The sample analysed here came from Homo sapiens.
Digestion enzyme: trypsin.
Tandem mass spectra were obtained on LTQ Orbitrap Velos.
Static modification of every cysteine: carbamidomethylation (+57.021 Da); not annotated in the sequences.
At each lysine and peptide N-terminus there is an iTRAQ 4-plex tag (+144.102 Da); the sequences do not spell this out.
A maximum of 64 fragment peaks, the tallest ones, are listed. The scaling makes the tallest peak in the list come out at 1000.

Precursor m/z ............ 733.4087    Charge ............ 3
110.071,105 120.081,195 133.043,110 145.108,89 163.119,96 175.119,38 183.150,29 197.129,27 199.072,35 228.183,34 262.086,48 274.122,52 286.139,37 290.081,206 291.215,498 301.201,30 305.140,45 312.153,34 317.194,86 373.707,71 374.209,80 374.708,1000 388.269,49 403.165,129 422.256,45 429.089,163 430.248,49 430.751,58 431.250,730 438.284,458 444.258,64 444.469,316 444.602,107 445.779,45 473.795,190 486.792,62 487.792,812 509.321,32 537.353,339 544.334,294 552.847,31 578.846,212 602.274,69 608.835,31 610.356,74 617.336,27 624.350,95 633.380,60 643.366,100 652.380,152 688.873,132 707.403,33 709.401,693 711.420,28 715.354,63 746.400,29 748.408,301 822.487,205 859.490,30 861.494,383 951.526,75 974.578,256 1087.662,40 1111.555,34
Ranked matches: {"TKDDIIICEIGDVFK": "secure, 99%"}
Cleavages seen: 12 of 14 | Protein match: Sorting and assembly machinery component 50 homolog (SAMM50, Q9Y512) | Position in protein: 58-72 | Neutral mass: 2197.204 Da
Fragment matches:
120.081 → Imm-F
133.043 → Imm-C(cam)
262.086 → internal CE-CO
274.122 → internal IC
286.139 → internal IGD
290.081 → internal CE
291.215 → y1
317.194 → b3 2+
374.708 → b4 2+
403.165 → internal ICE
431.250 → b5 2+
438.284 → y2
487.792 → b6 2+
537.353 → y3
544.334 → b7 2+
624.350 → b8 2+
633.380 → b3
652.380 → y4
688.873 → b9 2+
709.401 → y5
748.408 → b4
822.487 → y6
861.494 → b5
951.526 → y7
974.578 → b6
1087.662 → b7
1111.555 → y8